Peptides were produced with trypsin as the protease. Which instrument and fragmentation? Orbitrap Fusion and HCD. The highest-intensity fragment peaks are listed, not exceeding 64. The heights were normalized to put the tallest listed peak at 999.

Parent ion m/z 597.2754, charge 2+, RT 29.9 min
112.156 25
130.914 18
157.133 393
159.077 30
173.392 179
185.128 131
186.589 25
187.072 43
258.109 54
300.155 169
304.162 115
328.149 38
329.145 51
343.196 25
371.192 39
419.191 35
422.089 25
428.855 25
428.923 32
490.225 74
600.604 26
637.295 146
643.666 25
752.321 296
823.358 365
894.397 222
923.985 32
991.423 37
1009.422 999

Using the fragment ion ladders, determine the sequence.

Since the precursor at m/z 597.2754 has charge 2+, its neutral mass is 1192.536 Da.

Here is the y series, read from the C-terminus and starting from water plus a proton (19.018):
y2 304.162: +285.144 = maybe E + R, or V + W; order not shown
y3 419.191: +115.029 = D
y4 490.225: +71.034 = A
y5 637.295: +147.070 = F
y6 752.321: +115.026 = D
y7 823.358: +71.037 = A
y8 894.397: +71.039 = A
y9 1009.422: +115.025 = D
MH+ - last y ion: 184.12 = maybe A + L/I; order not shown

b series from the N-terminal end, starting value H+ (1.007):
b2 185.128: +184.121 = maybe A + L/I; order not shown
b3 300.155: +115.027 = D
b4 371.192: +71.037 = A

Sequence with mass gaps: [gap 184.121]DAADFAD[gap 285.144].

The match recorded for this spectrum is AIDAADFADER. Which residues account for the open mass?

Gap 184.121 -> AI (184.121)
Gap 285.144 -> ER (285.144)
Whole peptide: calculated 1192.536 Da, measured 1192.536.

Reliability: 99%
Annotated peaks: 1009.42 -> y9; 157.13 -> a2; 823.36 -> y7; 752.32 -> y6; 894.40 -> y8; 300.16 -> b3; 637.30 -> y5; 185.13 -> b2; 304.16 -> y2; 490.23 -> y4; 258.11 -> internal DAA; 187.07 -> internal DA; 371.19 -> b4; 419.19 -> y3; 159.08 -> internal DA-CO; 343.20 -> a4